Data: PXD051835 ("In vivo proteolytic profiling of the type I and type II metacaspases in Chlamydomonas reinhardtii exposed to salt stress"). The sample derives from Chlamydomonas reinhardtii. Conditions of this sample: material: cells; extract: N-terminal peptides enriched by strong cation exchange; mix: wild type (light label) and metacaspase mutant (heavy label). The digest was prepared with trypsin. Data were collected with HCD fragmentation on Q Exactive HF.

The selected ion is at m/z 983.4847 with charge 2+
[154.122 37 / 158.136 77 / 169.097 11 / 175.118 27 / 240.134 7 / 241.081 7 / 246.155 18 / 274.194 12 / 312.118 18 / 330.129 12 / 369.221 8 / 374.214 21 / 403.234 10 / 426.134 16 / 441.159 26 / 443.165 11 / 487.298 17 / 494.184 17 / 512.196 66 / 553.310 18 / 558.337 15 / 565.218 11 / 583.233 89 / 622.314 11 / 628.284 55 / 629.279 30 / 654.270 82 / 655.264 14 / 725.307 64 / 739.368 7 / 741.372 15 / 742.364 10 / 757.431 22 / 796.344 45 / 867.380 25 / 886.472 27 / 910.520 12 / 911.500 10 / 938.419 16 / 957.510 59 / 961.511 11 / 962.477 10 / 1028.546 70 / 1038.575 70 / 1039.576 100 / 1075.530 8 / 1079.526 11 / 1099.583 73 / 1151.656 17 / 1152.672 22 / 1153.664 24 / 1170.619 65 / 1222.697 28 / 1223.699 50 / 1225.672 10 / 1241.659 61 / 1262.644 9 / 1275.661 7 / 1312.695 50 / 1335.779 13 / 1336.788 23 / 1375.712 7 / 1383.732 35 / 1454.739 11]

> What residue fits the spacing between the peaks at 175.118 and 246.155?
The peaks are 71.037 apart, matching alanine (A) with residue mass 71.037.

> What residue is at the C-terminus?
Arginine, written R.

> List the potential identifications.
[-17.0265]-QAEEAAAAAAAAAEQAALQAR, probability 0.99

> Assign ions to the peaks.
y_1 +R 175.118
y_2 +A 246.155
y_3 +Q 374.214
y_4 +L 487.298
y_5 +A 558.337
y_7 +QA 757.431
y_8 +E 886.472
y_9 +A 957.510
y_10 +A 1028.546
y_11 +A 1099.583
y_12 +A 1170.619
y_13 +A 1241.659
y_14 +A 1312.695
y_15 +A 1383.732
b_3 +[-17.0265]-QAE 312.118
b_4 +E 441.159
b_5 +A 512.196
b_6 +A 583.233
b_7 +A 654.270
b_8 +A 725.307
b_9 +A 796.344
b_10 +A 867.380
b_11 +A 938.419
b_5-H2O 494.184
b_6-H2O 565.218
internal AEE 330.129

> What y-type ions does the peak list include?
y1, y2, y3, y4, y5, y7, y8, y9, y10, y11, y12, y13, y14 and y15.

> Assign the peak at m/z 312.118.
Identity of m/z 312.118: b_3 - the first 3 residues (QAE), charge 1+.

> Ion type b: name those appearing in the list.
b3, b4, b5, b6, b7, b8, b9, b10 and b11.